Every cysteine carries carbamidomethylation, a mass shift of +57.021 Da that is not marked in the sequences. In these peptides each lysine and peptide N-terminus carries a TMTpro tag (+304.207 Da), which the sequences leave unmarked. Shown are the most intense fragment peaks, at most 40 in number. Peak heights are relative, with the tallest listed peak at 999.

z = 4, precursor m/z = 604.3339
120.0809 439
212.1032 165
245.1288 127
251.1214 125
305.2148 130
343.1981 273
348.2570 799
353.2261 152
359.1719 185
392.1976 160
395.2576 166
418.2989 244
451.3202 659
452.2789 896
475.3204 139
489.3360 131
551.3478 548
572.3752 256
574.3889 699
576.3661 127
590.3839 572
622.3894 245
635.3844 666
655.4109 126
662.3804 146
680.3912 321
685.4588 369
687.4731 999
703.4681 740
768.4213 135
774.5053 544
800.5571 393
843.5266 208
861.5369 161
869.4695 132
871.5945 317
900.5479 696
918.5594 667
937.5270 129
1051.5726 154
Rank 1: VLGILAMIDEGETDW(ox)K, 0.40 / anything else, 0.60
Precursor neutral mass: 2413.306 Da
Fragment assignments:
120.0809 439 n/a
212.1032 165 n/a
245.1288 127 n/a
251.1214 125 n/a
305.2148 130 tag ion
343.1981 273 n/a
348.2570 799 n/a
353.2261 152 n/a
359.1719 185 n/a
392.1976 160 n/a
395.2576 166 n/a
418.2989 244 n/a
451.3202 659 y1+
452.2789 896 n/a
475.3204 139 n/a
489.3360 131 n/a
551.3478 548 n/a
572.3752 256 n/a
574.3889 699 b3+
576.3661 127 n/a
590.3839 572 n/a
622.3894 245 n/a
635.3844 666 y2-H2O+
655.4109 126 n/a
662.3804 146 n/a
680.3912 321 n/a
685.4588 369 n/a
687.4731 999 b4+
703.4681 740 n/a
768.4213 135 y3+
774.5053 544 n/a
800.5571 393 b5+
843.5266 208 n/a
861.5369 161 n/a
869.4695 132 y4+
871.5945 317 b6+
900.5479 696 n/a
918.5594 667 n/a
937.5270 129 n/a
1051.5726 154 n/a

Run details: The sample under study is from Rattus norvegicus. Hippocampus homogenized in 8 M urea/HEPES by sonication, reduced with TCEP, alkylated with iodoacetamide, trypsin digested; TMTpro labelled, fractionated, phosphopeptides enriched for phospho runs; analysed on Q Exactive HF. Recorded for this sample: material: hippocampus; time: young adult (8 weeks old at start); tmt mix: ethanol gavage and water gavage rats; fraction: 11. Cleavage enzyme: trypsin. Spectrometer: Q Exactive HF.